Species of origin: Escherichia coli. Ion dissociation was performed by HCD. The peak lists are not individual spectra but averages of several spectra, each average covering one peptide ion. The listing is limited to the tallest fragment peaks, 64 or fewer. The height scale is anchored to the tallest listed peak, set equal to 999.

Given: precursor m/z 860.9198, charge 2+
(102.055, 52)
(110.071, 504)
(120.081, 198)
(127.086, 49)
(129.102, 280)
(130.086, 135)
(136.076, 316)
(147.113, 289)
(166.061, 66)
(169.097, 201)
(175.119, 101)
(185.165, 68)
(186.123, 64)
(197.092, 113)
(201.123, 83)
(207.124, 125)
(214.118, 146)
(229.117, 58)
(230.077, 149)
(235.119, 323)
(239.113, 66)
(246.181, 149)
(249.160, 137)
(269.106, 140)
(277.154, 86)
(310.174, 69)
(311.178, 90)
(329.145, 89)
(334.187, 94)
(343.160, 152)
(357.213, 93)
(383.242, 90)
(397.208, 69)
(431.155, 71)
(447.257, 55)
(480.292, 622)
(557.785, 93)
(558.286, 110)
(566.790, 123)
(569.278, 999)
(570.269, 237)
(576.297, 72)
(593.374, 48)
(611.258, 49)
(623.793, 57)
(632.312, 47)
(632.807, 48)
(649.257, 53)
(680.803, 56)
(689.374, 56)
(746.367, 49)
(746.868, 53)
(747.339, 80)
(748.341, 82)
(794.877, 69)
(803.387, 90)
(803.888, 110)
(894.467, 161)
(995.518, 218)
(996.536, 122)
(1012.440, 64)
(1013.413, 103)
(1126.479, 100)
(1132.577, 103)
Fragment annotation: 147.113 -> y1, 246.181 -> y2, 383.242 -> y3, 480.292 -> y4, 593.374 -> y5, 894.467 -> y8, 995.518 -> y9, 1132.577 -> y10, 566.790 -> y10++, 214.118 -> b2, 329.145 -> b3, 129.102 -> y1-H2O, 130.086 -> y1-NH3, 557.785 -> y10-H2O++, 197.092 -> b2-NH3, 186.123 -> a2, 334.187 -> internal PHV, 343.160 -> internal NDI, 102.055 -> E immonium, 110.071 -> H immonium, 558.286 -> y10-H2O++ 13C, 996.536 -> y9 13C
Proposed peptide: VNDIM(+15.99)HTGDEIPHVK
Confidence in the match: 0.99
Competing matches: nothing close
Modified residues: oxidation on M5
Chemical formula: C73H117N21O25S
Bond coverage: 10 of 14
Order not fixed by the main ion series: V1-N2, I4-M5, G8-E10